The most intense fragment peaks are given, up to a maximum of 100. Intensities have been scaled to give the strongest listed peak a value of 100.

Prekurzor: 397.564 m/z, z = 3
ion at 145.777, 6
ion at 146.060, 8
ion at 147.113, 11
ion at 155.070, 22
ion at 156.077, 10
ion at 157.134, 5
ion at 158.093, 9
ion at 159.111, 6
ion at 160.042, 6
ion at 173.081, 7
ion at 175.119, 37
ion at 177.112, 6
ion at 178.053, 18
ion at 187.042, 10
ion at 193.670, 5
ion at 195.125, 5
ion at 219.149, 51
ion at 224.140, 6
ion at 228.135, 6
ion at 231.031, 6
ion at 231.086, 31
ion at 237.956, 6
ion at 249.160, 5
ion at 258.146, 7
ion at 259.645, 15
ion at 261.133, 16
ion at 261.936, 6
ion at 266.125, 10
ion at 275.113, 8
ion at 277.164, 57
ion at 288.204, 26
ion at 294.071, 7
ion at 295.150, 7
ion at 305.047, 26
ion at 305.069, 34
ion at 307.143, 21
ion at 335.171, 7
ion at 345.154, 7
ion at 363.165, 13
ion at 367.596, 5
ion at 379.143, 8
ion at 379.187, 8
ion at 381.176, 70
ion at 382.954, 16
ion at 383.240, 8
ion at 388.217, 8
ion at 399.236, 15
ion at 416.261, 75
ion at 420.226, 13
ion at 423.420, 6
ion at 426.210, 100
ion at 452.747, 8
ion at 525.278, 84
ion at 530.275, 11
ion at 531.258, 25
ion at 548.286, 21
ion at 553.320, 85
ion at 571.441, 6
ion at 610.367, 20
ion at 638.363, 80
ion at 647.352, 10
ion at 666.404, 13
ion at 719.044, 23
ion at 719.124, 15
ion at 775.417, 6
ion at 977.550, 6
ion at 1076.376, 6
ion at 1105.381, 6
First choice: (cam)-RPDVLHQLR [likely, 80%]
Annotation: 426.210 is b3+ | 553.320 is y4+ | 525.278 is b4+ | 638.363 is b5+ | 416.261 is y3+ | 277.164 is y4++ | 175.119 is y1+ | 288.204 is y2+ | 610.367 is a5+ | 399.236 is y3-NH3+ | 666.404 is y5+ | 266.125 is internal HQ | 158.093 is y1-NH3+ | 388.217 is b6++ | 383.240 is y6++ | 775.417 is b6+ | 977.550 is y8+

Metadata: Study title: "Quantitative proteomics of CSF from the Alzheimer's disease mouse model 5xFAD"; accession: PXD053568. Derived from Mus musculus. Proteins were subjected to digestion with trypsin. Precursors were fragmented using HCD; instrument: Q Exactive HF.